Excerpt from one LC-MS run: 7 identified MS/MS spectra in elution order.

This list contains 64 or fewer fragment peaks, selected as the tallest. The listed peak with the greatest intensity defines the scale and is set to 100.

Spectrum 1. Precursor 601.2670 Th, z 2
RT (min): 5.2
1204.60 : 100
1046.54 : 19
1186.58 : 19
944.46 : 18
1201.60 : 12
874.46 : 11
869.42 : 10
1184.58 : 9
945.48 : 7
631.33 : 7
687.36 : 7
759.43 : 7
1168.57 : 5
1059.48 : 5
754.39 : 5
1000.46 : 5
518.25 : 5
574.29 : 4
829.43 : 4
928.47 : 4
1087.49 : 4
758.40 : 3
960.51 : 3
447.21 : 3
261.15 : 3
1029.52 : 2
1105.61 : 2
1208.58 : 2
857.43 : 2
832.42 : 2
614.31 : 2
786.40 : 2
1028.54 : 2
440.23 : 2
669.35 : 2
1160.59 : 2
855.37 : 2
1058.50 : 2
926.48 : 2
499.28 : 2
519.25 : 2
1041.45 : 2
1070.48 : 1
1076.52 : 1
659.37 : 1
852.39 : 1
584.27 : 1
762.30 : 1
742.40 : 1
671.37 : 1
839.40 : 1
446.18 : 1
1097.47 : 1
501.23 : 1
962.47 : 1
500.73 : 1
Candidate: NSMDSNIHQR
Match confidence: high
Peak labels:
1204.60 : 100 "?"
1046.54 : 19 "?"
1186.58 : 19 "?"
944.46 : 18 "?"
1201.60 : 12 "?"
874.46 : 11 "?"
869.42 : 10 "y(7)"
1184.58 : 9 "?"
945.48 : 7 "?"
631.33 : 7 "?"
687.36 : 7 "?"
759.43 : 7 "?"
1168.57 : 5 "?"
1059.48 : 5 "?"
754.39 : 5 "y(6)"
1000.46 : 5 "y(8)"
518.25 : 5 "?"
574.29 : 4 "?"
829.43 : 4 "?"
928.47 : 4 "?"
1087.49 : 4 "y(9)"
758.40 : 3 "?"
960.51 : 3 "?"
447.21 : 3 "?"
261.15 : 3 "?"
1029.52 : 2 "?"
1105.61 : 2 "?"
1208.58 : 2 "?"
857.43 : 2 "?"
832.42 : 2 "?"
614.31 : 2 "?"
786.40 : 2 "?"
1028.54 : 2 "?"
440.23 : 2 "?"
669.35 : 2 "?"
1160.59 : 2 "?"
855.37 : 2 "?"
1058.50 : 2 "?"
926.48 : 2 "?"
499.28 : 2 "?"
519.25 : 2 "?"
1041.45 : 2 "?"
1070.48 : 1 "?"
1076.52 : 1 "?"
659.37 : 1 "?"
852.39 : 1 "y(7)-NH3"
584.27 : 1 "?"
762.30 : 1 "b(7)"
742.40 : 1 "?"
671.37 : 1 "?"
839.40 : 1 "?"
446.18 : 1 "?"
1097.47 : 1 "?"
501.23 : 1 "y(8)++ 13C"
962.47 : 1 "?"
500.73 : 1 "y(8)++"

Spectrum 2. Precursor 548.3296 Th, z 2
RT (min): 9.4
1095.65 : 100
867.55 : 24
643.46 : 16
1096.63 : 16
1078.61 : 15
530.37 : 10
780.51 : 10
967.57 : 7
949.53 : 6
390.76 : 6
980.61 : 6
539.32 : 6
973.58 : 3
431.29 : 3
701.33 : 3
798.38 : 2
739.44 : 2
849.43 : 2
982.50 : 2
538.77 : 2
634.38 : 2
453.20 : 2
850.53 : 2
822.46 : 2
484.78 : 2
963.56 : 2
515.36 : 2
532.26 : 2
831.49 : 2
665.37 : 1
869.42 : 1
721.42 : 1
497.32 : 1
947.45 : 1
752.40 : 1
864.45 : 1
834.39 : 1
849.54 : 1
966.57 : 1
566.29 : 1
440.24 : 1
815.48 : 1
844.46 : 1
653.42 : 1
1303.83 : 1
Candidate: DISHLVRKK
Match confidence: very high
Peak labels:
1095.65 : 100 "precursor"
867.55 : 24 "y(7)"
643.46 : 16 "y(5)"
1096.63 : 16 "precursor 13C"
1078.61 : 15 "?"
530.37 : 10 "y(4)"
780.51 : 10 "y(6)"
967.57 : 7 "?"
949.53 : 6 "b(8)"
390.76 : 6 "y(6)++"
980.61 : 6 "y(8)"
539.32 : 6 "precursor-H2O++"
973.58 : 3 "?"
431.29 : 3 "?"
701.33 : 3 "?"
798.38 : 2 "?"
739.44 : 2 "?"
849.43 : 2 "?"
982.50 : 2 "?"
538.77 : 2 "?"
634.38 : 2 "?"
453.20 : 2 "b(4)"
850.53 : 2 "y(7)-NH3"
822.46 : 2 "?"
484.78 : 2 "?"
963.56 : 2 "?"
515.36 : 2 "?"
532.26 : 2 "?"
831.49 : 2 "?"
665.37 : 1 "b(6)"
869.42 : 1 "?"
721.42 : 1 "?"
497.32 : 1 "?"
947.45 : 1 "?"
752.40 : 1 "?"
864.45 : 1 "?"
834.39 : 1 "?"
849.54 : 1 "y(7)-H2O"
966.57 : 1 "?"
566.29 : 1 "b(5)"
440.24 : 1 "?"
815.48 : 1 "?"
844.46 : 1 "?"
653.42 : 1 "?"
1303.83 : 1 "?"

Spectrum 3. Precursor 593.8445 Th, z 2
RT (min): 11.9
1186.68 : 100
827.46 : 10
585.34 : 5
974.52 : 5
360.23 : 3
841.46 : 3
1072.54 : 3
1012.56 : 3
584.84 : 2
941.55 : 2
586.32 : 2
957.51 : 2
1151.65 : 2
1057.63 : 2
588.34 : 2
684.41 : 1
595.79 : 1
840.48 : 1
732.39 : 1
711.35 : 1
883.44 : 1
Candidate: EVTRILDGKR
Match confidence: high
Peak labels:
1186.68 : 100 "precursor"
827.46 : 10 "?"
585.34 : 5 "?"
974.52 : 5 "?"
360.23 : 3 "y(3)"
841.46 : 3 "?"
1072.54 : 3 "?"
1012.56 : 3 "b(9)"
584.84 : 2 "precursor-H2O++"
941.55 : 2 "?"
586.32 : 2 "?"
957.51 : 2 "?"
1151.65 : 2 "?"
1057.63 : 2 "y(9)"
588.34 : 2 "y(5)"
684.41 : 1 "?"
595.79 : 1 "?"
840.48 : 1 "?"
732.39 : 1 "?"
711.35 : 1 "?"
883.44 : 1 "?"

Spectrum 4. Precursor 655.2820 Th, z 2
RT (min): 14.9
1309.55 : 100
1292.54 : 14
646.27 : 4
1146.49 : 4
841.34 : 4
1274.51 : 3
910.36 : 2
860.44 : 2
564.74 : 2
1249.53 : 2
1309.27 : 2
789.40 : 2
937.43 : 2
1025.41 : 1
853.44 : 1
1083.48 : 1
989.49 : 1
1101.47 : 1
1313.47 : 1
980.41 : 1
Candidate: QRDYYDRMY
Match confidence: high
Peak labels:
1309.55 : 100 "precursor"
1292.54 : 14 "?"
646.27 : 4 "precursor-H2O++"
1146.49 : 4 "?"
841.34 : 4 "b(6)"
1274.51 : 3 "?"
910.36 : 2 "y(6)"
860.44 : 2 "?"
564.74 : 2 "b(8)++"
1249.53 : 2 "?"
1309.27 : 2 "?"
789.40 : 2 "?"
937.43 : 2 "?"
1025.41 : 1 "y(7)"
853.44 : 1 "?"
1083.48 : 1 "?"
989.49 : 1 "?"
1101.47 : 1 "?"
1313.47 : 1 "?"
980.41 : 1 "b(7)-NH3"

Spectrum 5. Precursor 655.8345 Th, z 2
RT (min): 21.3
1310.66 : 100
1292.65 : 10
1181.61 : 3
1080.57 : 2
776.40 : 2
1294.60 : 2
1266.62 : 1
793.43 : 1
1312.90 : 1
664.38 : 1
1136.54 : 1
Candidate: ETSSLESFVRR
Match confidence: high
Peak labels:
1310.66 : 100 "precursor"
1292.65 : 10 "?"
1181.61 : 3 "y(10)"
1080.57 : 2 "y(9)"
776.40 : 2 "y(6)-NH3"
1294.60 : 2 "?"
1266.62 : 1 "?"
793.43 : 1 "y(6)"
1312.90 : 1 "?"
664.38 : 1 "y(5)"
1136.54 : 1 "b(10)"

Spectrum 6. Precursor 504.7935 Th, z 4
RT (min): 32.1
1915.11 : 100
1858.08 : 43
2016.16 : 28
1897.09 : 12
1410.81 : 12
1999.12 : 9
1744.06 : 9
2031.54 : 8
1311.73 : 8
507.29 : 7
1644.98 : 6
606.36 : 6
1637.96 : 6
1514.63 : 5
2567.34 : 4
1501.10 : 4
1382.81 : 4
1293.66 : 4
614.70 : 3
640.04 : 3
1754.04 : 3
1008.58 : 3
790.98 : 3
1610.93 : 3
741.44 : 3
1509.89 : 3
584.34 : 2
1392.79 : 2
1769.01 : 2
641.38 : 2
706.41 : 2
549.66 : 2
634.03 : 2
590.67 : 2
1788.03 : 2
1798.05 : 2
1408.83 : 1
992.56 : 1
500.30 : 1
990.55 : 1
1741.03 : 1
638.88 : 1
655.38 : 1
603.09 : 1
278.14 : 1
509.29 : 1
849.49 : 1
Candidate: TGNVSIRGRILSGVVTKMK
Match confidence: very high
Peak labels:
1915.11 : 100 "y(18)"
1858.08 : 43 "y(17)"
2016.16 : 28 "precursor"
1897.09 : 12 "y(18)-H2O"
1410.81 : 12 "b(14)"
1999.12 : 9 "?"
1744.06 : 9 "y(16)"
2031.54 : 8 "?"
1311.73 : 8 "b(13)"
507.29 : 7 "y(4)"
1644.98 : 6 "y(15)"
606.36 : 6 "y(5)"
1637.96 : 6 "?"
1514.63 : 5 "?"
2567.34 : 4 "?"
1501.10 : 4 "?"
1382.81 : 4 "a(14)"
1293.66 : 4 "?"
614.70 : 3 "?"
640.04 : 3 "?"
1754.04 : 3 "?"
1008.58 : 3 "precursor++"
790.98 : 3 "?"
1610.93 : 3 "b(16)"
741.44 : 3 "?"
1509.89 : 3 "b(15)"
584.34 : 2 "b(11)++"
1392.79 : 2 "b(14)-H2O"
1769.01 : 2 "?"
641.38 : 2 "?"
706.41 : 2 "?"
549.66 : 2 "?"
634.03 : 2 "?"
590.67 : 2 "?"
1788.03 : 2 "?"
1798.05 : 2 "?"
1408.83 : 1 "?"
992.56 : 1 "?"
500.30 : 1 "precursor-H2O++++"
990.55 : 1 "?"
1741.03 : 1 "?"
638.88 : 1 "?"
655.38 : 1 "?"
603.09 : 1 "?"
278.14 : 1 "y(2)"
509.29 : 1 "?"
849.49 : 1 "y(8)"

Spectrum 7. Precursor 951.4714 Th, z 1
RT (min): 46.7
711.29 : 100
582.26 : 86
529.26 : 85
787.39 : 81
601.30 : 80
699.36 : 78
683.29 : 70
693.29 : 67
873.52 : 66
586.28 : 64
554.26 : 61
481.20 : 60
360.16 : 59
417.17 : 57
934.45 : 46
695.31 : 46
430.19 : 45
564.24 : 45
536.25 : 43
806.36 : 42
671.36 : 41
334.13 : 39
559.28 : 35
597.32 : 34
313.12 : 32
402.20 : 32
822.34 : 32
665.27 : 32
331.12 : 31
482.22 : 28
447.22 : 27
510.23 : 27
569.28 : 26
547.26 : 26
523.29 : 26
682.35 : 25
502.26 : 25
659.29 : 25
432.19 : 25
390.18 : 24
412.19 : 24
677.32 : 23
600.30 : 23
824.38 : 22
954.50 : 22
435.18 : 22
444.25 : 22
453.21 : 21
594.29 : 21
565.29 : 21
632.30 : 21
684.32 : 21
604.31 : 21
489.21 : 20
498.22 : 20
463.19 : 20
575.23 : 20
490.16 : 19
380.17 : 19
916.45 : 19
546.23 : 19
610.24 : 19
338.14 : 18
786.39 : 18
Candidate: DASGVVGLSF
Match confidence: very high
Peak labels:
711.29 : 100 "?"
582.26 : 86 "?"
529.26 : 85 "b(6)"
787.39 : 81 "?"
601.30 : 80 "?"
699.36 : 78 "b(8)"
683.29 : 70 "?"
693.29 : 67 "?"
873.52 : 66 "?"
586.28 : 64 "b(7)"
554.26 : 61 "?"
481.20 : 60 "?"
360.16 : 59 "?"
417.17 : 57 "?"
934.45 : 46 "precursor-NH3"
695.31 : 46 "?"
430.19 : 45 "b(5)"
564.24 : 45 "?"
536.25 : 43 "?"
806.36 : 42 "?"
671.36 : 41 "a(8)"
334.13 : 39 "?"
559.28 : 35 "?"
597.32 : 34 "?"
313.12 : 32 "?"
402.20 : 32 "a(5)"
822.34 : 32 "?"
665.27 : 32 "?"
331.12 : 31 "b(4)"
482.22 : 28 "?"
447.22 : 27 "?"
510.23 : 27 "?"
569.28 : 26 "?"
547.26 : 26 "?"
523.29 : 26 "?"
682.35 : 25 "?"
502.26 : 25 "?"
659.29 : 25 "?"
432.19 : 25 "?"
390.18 : 24 "?"
412.19 : 24 "?"
677.32 : 23 "?"
600.30 : 23 "?"
824.38 : 22 "?"
954.50 : 22 "?"
435.18 : 22 "?"
444.25 : 22 "?"
453.21 : 21 "?"
594.29 : 21 "?"
565.29 : 21 "?"
632.30 : 21 "?"
684.32 : 21 "?"
604.31 : 21 "?"
489.21 : 20 "?"
498.22 : 20 "?"
463.19 : 20 "?"
575.23 : 20 "?"
490.16 : 19 "?"
380.17 : 19 "?"
916.45 : 19 "?"
546.23 : 19 "?"
610.24 : 19 "?"
338.14 : 18 "?"
786.39 : 18 "b(9)"

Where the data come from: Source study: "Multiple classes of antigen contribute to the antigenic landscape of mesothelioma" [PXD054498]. The biological material was derived from Homo sapiens. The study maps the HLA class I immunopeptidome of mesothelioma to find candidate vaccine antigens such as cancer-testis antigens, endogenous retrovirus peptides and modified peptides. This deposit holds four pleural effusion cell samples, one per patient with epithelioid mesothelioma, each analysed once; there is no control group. Sample details: material: pleural effusion cells; clinical group: epithelioid malignant pleural mesothelioma; extract: HLA class I peptides (W6/32 immunoprecipitation). There was no protease digestion in this experiment. Mass spectrometer: Bruker Daltonics timsTOF series.